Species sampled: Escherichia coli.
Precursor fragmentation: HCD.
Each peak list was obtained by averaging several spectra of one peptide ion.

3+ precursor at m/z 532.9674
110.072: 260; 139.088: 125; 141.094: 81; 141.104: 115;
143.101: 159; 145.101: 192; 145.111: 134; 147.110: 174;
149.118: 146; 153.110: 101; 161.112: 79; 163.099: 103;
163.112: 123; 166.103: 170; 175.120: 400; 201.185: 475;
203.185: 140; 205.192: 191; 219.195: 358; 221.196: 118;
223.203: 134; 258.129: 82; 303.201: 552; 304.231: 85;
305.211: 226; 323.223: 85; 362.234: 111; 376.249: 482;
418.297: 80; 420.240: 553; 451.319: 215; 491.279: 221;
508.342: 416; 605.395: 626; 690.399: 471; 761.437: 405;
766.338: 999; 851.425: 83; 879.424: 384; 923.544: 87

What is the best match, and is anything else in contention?
[iTRAQ8plex]-GEC[Carbamidomethyl]DLIPGK[iTRAQ8plex] - very strong

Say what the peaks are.
y3++ 303.201, tag ion 305.211, b1 362.234, y1 451.319, b2 491.279, y2 508.342, y3 605.395, b4 766.338, a5 851.425, b5 879.424

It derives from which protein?
Respiratory nitrate reductase 1 alpha chain (narG, P09152), residues 873 to 881 (shared; other genes: 1).

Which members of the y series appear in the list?
y1, y2 and y3.

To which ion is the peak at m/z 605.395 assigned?
Identity of m/z 605.395: y3 - the last 3 residues (PGK), charge 1+.